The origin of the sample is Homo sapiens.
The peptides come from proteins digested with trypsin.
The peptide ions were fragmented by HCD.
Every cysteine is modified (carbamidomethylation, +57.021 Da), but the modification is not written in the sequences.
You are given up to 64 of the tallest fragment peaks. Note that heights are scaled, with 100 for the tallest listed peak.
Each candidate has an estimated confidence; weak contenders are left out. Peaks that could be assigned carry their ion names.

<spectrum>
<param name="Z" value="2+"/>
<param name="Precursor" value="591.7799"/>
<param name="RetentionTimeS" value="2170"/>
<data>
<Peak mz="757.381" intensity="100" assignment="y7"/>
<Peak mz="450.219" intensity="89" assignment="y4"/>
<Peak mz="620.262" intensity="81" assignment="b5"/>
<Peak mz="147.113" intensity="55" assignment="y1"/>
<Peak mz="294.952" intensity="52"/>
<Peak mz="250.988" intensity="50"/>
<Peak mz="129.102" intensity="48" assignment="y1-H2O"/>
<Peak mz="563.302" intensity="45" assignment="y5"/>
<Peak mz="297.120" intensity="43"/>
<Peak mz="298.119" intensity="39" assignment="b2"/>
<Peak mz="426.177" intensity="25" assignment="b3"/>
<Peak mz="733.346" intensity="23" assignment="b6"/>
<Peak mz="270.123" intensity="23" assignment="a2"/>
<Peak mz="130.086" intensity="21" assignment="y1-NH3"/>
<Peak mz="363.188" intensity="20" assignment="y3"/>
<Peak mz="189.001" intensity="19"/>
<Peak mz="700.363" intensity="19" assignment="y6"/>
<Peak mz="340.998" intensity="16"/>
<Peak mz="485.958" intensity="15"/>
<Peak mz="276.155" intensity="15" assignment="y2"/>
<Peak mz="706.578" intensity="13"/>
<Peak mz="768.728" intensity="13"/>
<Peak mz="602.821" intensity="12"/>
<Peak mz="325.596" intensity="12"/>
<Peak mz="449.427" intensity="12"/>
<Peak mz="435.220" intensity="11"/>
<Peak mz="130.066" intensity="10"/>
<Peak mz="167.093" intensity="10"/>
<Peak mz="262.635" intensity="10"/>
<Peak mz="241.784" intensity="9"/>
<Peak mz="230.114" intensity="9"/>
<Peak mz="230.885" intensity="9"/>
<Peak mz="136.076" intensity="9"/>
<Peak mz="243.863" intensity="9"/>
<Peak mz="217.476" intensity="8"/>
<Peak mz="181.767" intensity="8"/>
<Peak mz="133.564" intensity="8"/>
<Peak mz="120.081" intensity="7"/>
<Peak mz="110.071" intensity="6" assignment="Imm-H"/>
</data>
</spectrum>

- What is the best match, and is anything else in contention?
  (pyro)-QWQGHISSEK
ID confidence: high

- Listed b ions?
  b2, b3, b5 and b6.